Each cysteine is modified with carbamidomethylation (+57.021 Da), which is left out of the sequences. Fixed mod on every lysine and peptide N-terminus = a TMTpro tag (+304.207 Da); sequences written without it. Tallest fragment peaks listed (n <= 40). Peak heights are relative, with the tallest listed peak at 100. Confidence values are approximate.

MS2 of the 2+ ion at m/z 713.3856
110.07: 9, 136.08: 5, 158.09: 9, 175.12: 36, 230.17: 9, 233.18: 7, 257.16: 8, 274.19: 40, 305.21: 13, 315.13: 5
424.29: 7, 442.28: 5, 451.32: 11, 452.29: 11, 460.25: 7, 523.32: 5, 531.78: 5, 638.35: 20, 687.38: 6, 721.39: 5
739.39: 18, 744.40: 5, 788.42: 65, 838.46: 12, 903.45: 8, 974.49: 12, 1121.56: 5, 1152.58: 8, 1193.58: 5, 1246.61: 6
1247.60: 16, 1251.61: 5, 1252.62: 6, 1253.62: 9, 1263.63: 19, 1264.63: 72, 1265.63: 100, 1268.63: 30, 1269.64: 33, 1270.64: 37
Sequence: FADTVQGEVR (99%)
PTMs: only the fixed ones | Calculated mass: 1424.7584 Da | Precursor mass error: -1.3 ppm | Matched intensity: 42% | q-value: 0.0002 | From protein: Ketimine reductase mu-crystallin (CRYM, Q14894) | Protein positions: 177-186 | Protein's organism: Homo sapiens
Peaks accounted for: 175.12 [y1 +R], 274.19 [y2 +V], 460.25 [y4 +GE], 687.38 [y6 +VQ], 788.42 [y7 +T], 903.45 [y8 +D], 974.49 [y9 +A], 452.29 [b1 +F], 523.32 [b2 +A], 638.35 [b3 +D], 739.39 [b4 +T], 838.46 [b5 +V], 1152.58 [b8 +QGE], 158.09 [y1-17], 257.16 [y2-17], 721.39 [b4-18], 424.29 [a1], 315.13 [internal QGE], 305.21 [intact tag]

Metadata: The specimen is from Homo sapiens. Recorded for this sample: material: cells. Digestion protease: trypsin. MS2 fragmentation method: HCD.